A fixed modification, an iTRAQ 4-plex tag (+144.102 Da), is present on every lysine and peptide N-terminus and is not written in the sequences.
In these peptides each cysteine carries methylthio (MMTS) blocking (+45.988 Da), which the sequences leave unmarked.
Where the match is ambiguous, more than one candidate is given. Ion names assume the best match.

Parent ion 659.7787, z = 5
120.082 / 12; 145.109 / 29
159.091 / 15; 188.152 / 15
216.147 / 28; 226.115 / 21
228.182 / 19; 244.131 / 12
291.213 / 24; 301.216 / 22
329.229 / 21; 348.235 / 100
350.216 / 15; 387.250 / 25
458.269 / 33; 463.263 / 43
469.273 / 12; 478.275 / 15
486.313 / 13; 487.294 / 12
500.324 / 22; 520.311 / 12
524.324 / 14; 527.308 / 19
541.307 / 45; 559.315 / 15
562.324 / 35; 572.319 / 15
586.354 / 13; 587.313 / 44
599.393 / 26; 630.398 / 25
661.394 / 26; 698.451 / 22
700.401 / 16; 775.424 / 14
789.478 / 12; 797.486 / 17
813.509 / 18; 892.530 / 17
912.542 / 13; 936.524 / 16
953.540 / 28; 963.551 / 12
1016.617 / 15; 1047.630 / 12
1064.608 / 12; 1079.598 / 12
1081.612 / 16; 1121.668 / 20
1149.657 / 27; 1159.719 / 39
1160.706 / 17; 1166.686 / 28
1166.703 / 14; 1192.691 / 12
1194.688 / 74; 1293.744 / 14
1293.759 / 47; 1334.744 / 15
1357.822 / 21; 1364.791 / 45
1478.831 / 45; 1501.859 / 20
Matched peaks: [(145.109, "cleaved tag"), (188.152, "a1"), (216.147, "b1"), (291.213, "y1"), (329.229, "b2"), (348.235, "y2"), (458.269, "b3"), (463.263, "y3"), (486.313, "internal-NKV"), (524.324, "y7(2+)"), (541.307, "b8(2+)"), (559.315, "a4"), (562.324, "y4"), (587.313, "b4"), (599.393, "internal-VLNK"), (630.398, "y9(2+)"), (661.394, "y5"), (936.524, "b7-NH3"), (953.540, "b7"), (1047.630, "y7"), (1081.612, "b8"), (1160.706, "y8"), (1166.703, "a9"), (1194.688, "b9"), (1293.759, "b10"), (1364.791, "b11"), (1478.831, "b12")]
Top candidate: AIEEPLRQIVANAGGEGSVVLNKVVDGK
Probability: 0.99
Alternative assignments: none close
Elemental formula: C136[13C]9H248N39[15N]3O44
Calculated monoisotopic mass: 3293.8673 Da
Mass error: -3.1 ppm
Intensity explained: 57%
Bond coverage: 18 of 27
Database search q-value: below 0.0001
Source protein: Chaperonin GroEL (groEL, B5EN19)
Residues: 446-473
Order not fixed by the main ion series: P5-R7, A13-V19, N22-K23

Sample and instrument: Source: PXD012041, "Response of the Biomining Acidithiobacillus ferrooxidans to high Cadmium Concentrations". Source species: Acidithiobacillus ferrooxidans ATCC 53993. Experimental condition: strain: ATCC 53993; material: cells; itraq mix: control (114), adapted to 100 mM CdSO4 (115), 60 min shock in 75 mM CdSO4 (116). Digested with trypsin. Recorded on TripleTOF 5600.